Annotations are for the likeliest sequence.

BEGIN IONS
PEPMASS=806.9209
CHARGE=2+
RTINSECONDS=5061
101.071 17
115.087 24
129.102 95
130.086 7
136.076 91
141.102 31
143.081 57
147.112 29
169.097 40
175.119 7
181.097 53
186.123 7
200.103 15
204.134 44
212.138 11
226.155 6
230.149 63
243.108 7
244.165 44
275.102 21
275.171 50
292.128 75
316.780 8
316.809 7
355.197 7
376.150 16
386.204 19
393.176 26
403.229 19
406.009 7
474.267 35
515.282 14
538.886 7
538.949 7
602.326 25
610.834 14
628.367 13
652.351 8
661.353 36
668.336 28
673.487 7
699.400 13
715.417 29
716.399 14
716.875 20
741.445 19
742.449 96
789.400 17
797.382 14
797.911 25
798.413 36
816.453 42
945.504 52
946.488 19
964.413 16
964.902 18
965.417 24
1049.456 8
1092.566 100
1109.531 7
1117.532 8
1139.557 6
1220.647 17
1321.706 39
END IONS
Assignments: 147.112 y1 +K, 204.134 y2 +G, 275.171 y3 +A, 403.229 y4 +Q, 474.267 y5 +A, 602.326 y6 +Q, 715.417 y7 +L, 816.453 y8 +T, 945.504 y9 +E, 1092.566 y10 +F, 1220.647 y11 +K, 610.834 y11++, 1321.706 y12 +T, 661.353 y12++, 292.128 b2 +YQ, 393.176 b3 +T, 668.336 b5 +KF, 797.382 b6 +E, 129.102 y1-H2O, 130.086 y1-NH3, 186.123 y2-H2O, 386.204 y4-NH3, 652.351 y12-H2O++, 716.875 y13-NH3++, 275.102 b2-NH3, 376.150 b3-NH3, 797.911 parent-H2O++, 798.413 parent-NH3++, 200.103 int. QA, 212.138 int. TK-H2O, 230.149 int. TK, 101.071 imm. Q, 136.076 imm. Y
Possible identities: {"YQTKFETLQAQAGK": "99%"}
PTMs: none
Chemical formula: C72H113N19O23
Error: +1.0 ppm
Bond coverage: 12 of 13
Species: Homo sapiens

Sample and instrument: The sample originates from Homo sapiens. The sample: material: cell line; strain: OVCA433. For these spectra the fragmentation method was HCD.